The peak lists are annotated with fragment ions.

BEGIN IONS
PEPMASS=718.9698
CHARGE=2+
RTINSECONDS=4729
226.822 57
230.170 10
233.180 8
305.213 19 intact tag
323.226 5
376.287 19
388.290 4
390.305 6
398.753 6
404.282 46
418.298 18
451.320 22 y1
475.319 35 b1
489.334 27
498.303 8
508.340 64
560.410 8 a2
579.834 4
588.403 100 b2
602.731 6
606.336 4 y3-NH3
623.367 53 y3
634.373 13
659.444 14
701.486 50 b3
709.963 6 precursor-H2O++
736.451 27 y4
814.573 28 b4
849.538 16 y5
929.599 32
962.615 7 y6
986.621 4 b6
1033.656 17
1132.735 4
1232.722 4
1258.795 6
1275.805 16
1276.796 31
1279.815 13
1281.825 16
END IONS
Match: [Acetyl]-K[TMTpro]LIIGDK[TMTpro]
Chance of being right: 60%
Also possible: [Acetyl]-K[TMTpro]LIIDGK[TMTpro], probability 35%
The order of two neighbouring residues is in doubt.
Observed mass: 1435.925 Da

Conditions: The origin of the sample is Bdellovibrio bacteriovorus HD100. Experimental condition: strain: HD100 and K-12 MG1655; material: cell pellet; genotype: wild type; medium: Ca/HEPES buffer. Protein cleavage by trypsin. The spectra were recorded on Orbitrap Fusion Lumos.